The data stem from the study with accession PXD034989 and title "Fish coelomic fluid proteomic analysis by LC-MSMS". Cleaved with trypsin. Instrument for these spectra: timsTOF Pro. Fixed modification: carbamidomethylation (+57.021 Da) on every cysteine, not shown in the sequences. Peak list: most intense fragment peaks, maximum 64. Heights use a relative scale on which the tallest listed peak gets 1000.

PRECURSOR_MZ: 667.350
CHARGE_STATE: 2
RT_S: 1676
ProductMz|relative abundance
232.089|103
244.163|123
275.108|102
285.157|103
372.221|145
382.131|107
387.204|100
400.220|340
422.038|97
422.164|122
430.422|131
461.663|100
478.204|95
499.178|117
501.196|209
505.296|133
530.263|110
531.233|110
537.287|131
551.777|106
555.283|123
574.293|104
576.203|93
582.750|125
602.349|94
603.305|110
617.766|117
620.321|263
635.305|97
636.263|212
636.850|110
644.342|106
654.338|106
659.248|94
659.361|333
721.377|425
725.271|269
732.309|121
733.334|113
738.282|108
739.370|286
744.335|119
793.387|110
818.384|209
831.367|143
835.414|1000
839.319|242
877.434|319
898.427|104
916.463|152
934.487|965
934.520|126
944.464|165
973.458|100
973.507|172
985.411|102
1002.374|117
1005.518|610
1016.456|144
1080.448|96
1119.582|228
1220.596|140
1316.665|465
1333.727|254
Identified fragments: {"285.157": "NAV internal", "372.221": "a4", "400.220": "b4", "505.296": "y5", "551.777": "y11-NH3(2+)", "603.305": "y6-NH3", "620.321": "y6", "721.377": "y7", "818.384": "y8-NH3", "835.414": "y8", "898.427": "b9-H2O", "916.463": "y9-H2O", "934.487": "y9", "1005.518": "y10", "1119.582": "y11", "1220.596": "y12"}
Proposed sequence: LTNAVNTDSASLK (prob. 99%)
Modifications: none
Molecular formula: C55H96N16O22
Calculated monoisotopic mass: 1332.6885 Da
Backbone bonds with an ion: 8 of 12
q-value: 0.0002
Neutral mass: 1332.685 Da